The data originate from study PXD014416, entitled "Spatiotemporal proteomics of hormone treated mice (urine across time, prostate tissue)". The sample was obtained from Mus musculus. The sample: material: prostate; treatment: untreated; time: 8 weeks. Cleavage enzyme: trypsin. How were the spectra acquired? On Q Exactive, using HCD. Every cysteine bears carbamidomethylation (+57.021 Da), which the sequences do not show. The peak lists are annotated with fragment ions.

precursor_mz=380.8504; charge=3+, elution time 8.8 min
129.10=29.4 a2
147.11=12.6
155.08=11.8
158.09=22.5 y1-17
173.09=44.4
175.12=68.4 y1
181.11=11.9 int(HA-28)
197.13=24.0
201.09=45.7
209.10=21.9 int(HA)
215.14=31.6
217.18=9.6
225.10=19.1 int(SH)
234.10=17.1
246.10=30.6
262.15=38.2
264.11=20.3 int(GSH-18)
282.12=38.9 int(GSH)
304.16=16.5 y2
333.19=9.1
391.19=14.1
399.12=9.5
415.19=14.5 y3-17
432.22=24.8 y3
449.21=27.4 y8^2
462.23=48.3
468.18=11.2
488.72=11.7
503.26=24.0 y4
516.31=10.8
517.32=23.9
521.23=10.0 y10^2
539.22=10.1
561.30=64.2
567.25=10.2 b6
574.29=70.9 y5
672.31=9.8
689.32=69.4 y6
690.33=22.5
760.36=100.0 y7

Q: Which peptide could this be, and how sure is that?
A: VGSHADAAQER
Confidence in the match: 0.99

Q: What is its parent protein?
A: Caveolae-associated protein 3 (Cavin3, Q91VJ2), residues 88 to 98.

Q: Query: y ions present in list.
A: y1, y2, y3, y4, y5, y6, y7, y8 and y10.